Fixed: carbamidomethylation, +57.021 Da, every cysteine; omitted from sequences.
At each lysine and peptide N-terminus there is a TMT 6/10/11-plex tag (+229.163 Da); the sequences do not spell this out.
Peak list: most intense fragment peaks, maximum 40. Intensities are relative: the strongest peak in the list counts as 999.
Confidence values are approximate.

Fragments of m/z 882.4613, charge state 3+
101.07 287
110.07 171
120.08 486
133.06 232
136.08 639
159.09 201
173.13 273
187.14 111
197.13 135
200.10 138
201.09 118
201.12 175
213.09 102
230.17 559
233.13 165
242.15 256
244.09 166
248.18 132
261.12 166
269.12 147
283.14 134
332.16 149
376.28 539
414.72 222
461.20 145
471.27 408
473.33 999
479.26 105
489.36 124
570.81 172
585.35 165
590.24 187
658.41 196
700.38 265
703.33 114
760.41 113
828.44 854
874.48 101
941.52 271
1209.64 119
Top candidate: QNLDQLQASLAPYAEELQATVN - toss-up
Peak labels:
101.07 287 Q immonium
110.07 171 ?
120.08 486 ?
133.06 232 y(1)
136.08 639 Y immonium
159.09 201 ?
173.13 273 ?
187.14 111 ?
197.13 135 ?
200.10 138 ?
201.09 118 ?
201.12 175 ?
213.09 102 ?
230.17 559 intact tag
233.13 165 ?
242.15 256 ?
244.09 166 ?
248.18 132 ?
261.12 166 ?
269.12 147 ?
283.14 134 ?
332.16 149 int APY
376.28 539 ?
414.72 222 ?
461.20 145 int PYAE
471.27 408 ?
473.33 999 ?
479.26 105 ?
489.36 124 ?
570.81 172 ?
585.35 165 b(3)
590.24 187 int PYAEE
658.41 196 ?
700.38 265 b(4)
703.33 114 int PYAEEL
760.41 113 ?
828.44 854 b(5)
874.48 101 ?
941.52 271 b(6)
1209.64 119 b(9)-H2O

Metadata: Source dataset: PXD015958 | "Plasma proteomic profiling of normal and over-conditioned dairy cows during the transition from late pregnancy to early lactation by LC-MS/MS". The biological material was derived from Bos taurus. Experimental condition: strain: Holstein; material: blood plasma. Peptides were produced with trypsin as the protease. Acquisition was done on Q Exactive Plus.